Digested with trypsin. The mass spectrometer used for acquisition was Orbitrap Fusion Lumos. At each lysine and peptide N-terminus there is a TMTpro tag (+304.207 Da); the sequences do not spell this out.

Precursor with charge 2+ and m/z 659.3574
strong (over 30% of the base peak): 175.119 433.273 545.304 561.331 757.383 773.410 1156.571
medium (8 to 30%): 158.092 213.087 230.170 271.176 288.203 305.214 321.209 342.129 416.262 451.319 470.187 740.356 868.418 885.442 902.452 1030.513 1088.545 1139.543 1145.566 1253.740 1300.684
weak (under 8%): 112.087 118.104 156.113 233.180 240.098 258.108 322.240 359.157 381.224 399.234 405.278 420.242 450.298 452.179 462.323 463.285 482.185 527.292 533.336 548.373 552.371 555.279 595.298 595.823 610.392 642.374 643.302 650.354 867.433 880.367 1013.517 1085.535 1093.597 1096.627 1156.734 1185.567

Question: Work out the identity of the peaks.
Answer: y1 at 175.119, y2 at 288.203, y3 at 416.262, y4 at 545.304, y6 at 757.383, y7 at 885.442, b1 at 433.273, b2 at 561.331, b4 at 773.410, b5 at 902.452, b6 at 1030.513, y1-NH3 at 158.092, y2-NH3 at 271.176, y3-NH3 at 399.234, y4-H2O at 527.292, y5-NH3 at 643.302, y6-NH3 at 740.356, y7-H2O at 867.433, y7-NH3 at 868.418, a1 at 405.278, a2 at 533.336, p-H2O 2+ at 650.354, int(PD) at 213.087, int(EQ-H2O) at 240.098, int(EQ) at 258.108, int(PDE) at 342.129, int(QPDE) at 470.187, imm. R-NH3 at 112.087, intact tag at 305.214

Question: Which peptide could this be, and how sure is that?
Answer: QQPDEQLR
Confidence: 99%